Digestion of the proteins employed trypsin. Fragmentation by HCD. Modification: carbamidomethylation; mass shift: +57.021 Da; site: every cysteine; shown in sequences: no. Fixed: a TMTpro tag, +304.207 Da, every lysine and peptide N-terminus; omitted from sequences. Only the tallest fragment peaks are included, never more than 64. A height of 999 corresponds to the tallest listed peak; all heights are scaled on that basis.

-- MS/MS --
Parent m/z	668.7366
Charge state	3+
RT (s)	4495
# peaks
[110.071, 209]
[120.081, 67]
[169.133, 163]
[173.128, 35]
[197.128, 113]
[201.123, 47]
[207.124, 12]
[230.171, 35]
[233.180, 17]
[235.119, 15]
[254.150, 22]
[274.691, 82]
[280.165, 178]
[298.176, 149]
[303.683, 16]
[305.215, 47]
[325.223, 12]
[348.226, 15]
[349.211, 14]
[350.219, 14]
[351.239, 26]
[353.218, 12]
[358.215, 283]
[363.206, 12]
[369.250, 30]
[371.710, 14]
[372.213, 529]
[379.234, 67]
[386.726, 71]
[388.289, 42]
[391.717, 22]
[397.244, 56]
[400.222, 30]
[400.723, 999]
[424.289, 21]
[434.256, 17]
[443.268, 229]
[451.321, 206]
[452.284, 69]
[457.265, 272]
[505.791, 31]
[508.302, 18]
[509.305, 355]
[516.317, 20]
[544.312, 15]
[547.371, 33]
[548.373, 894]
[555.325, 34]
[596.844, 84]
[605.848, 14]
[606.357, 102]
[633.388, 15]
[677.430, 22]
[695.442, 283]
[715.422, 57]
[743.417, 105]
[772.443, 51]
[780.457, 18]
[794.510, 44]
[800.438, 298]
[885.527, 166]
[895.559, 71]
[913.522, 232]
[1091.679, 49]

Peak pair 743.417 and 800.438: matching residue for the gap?
Spacing 57.021 -> glycine (G), residue mass 57.021.

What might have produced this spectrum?
FGPHGIPVTVFPK
Certainty: very strong, 99%

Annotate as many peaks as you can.
y1+ at 451.321 | y2+ at 548.373 | y2++ at 274.691 | y3+ at 695.442 | y3++ at 348.226 | y4+ at 794.510 | y5+ at 895.559 | y7+ at 1091.679 | b1+ at 452.284 | b2+ at 509.305 | b3+ at 606.357 | b4+ at 743.417 | b4++ at 372.213 | b5+ at 800.438 | b5++ at 400.723 | b6+ at 913.522 | b6++ at 457.265 | b7++ at 505.791 | b8++ at 555.325 | b9++ at 605.848 | y3-H2O+ at 677.430 | b4-H2O++ at 363.206 | b5-H2O++ at 391.717 | b9-H2O++ at 596.844 | a1+ at 424.289 | a4+ at 715.422 | a5+ at 772.443 | a6+ at 885.527 | int. PV-CO at 169.133 | int. VT-CO at 173.128 | int. PV at 197.128 | int. VT at 201.123 | int. PH-CO at 207.124 | int. PH at 235.119 | int. PVT-H2O at 280.165 | int. PVT at 298.176 | int. PVTV at 397.244 | int. PVTVF at 544.312 | imm(H) at 110.071 | imm(F) at 120.081 | tag ion at 305.215

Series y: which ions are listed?
y1, y2, y3, y4, y5 and y7.

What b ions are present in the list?
b1, b2, b3, b4, b5, b6, b7, b8 and b9.

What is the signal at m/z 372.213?
Peak m/z 372.213 -> b4++: the first 4 residues (FGPH), charge 2+.

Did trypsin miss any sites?
None.